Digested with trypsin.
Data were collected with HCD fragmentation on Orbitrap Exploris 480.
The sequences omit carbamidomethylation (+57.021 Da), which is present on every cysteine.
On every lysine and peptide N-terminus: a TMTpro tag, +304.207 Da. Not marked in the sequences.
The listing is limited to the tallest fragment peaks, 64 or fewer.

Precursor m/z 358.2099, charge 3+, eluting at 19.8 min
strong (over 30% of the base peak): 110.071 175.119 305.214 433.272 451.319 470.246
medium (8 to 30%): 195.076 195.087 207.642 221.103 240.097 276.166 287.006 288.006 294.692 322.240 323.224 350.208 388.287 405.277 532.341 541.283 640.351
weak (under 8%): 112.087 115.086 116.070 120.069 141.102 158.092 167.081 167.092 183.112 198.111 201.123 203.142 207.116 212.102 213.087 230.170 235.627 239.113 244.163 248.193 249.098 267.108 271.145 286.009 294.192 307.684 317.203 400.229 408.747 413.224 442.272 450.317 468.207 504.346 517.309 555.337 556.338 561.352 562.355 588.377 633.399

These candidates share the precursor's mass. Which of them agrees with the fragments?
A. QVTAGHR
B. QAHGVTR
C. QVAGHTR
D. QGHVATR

Candidate C, QVAGHTR. Matched b and y ions by option: 7 for A, 4 for B, 11 for C and 4 for D.

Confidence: secure
Fragment matches:
110.071: imm(H)
112.087: imm(R-17)
158.092: y1-17
167.092: internal-GH-28
175.119: y1
195.087: internal-GH
198.111: y3-18^2+
207.116: y3^2+
221.103: internal-HT-18
235.627: y4^2+
239.113: internal-HT
271.145: y5^2+
276.166: y2
305.214: cleaved tag
405.277: a1
413.224: y3
433.272: b1
470.246: y4
504.346: a2
532.341: b2
541.283: y5
640.351: y6